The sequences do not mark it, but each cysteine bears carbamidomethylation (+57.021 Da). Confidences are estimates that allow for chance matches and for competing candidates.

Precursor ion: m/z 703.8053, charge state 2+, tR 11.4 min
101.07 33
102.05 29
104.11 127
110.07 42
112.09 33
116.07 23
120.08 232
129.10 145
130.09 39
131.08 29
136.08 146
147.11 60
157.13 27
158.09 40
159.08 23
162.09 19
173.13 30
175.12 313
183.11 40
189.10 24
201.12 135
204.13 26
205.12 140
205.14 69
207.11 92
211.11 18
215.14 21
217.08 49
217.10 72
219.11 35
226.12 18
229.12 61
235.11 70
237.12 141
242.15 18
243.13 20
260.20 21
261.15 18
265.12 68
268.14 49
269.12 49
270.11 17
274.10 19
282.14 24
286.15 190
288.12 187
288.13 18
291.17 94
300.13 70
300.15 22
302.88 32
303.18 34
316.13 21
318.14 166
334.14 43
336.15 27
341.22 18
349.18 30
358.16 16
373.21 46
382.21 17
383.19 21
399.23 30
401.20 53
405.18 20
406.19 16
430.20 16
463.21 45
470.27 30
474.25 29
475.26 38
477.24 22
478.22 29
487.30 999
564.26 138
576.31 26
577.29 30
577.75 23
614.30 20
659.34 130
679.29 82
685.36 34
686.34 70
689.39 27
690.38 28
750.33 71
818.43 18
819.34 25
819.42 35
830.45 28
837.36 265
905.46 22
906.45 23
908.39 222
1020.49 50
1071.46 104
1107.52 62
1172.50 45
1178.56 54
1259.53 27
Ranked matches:
1. FSTYASADTGDSGK	secure
Mods: none
Formula: C59H87N15O25
Explained intensity: 36%
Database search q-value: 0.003
From protein: Myosin-6 (Myh6, Q02566)
Protein's organism: Mus musculus
Measured neutral mass: 1405.596 Da
Order not shown by the fragments: none
Annotation: imm F = 120.08; y_1-H2O = 129.10; y_1-NH3 = 130.09; imm Y = 136.08; y_1 = 147.11; y_2 = 204.13; a_2 = 207.11; b_2-H2O = 217.10; b_2 = 235.11; int(ADT-H2O) = 270.11; int(SAD) = 274.10; int(ADT) = 288.12; y_3 = 291.17; b_3-H2O = 318.14; b_3 = 336.15; y_4 = 406.19; y_5 = 463.21; y_6 = 564.26; y_12-H2O++ = 577.75; y_7 = 679.29; y_8 = 750.33; y_9-H2O = 819.34; y_9 = 837.36; y_10 = 908.39; y_11 = 1071.46; y_12 = 1172.50; y_13 = 1259.53

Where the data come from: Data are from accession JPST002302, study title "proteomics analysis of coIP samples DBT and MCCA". Sampled organism(s): Mus musculus. Conditions of this sample: genotype: wild type; treatment: anti-MCCA antibody pull-down. Protease: trypsin. Spectra were recorded on Q Exactive using HCD fragmentation.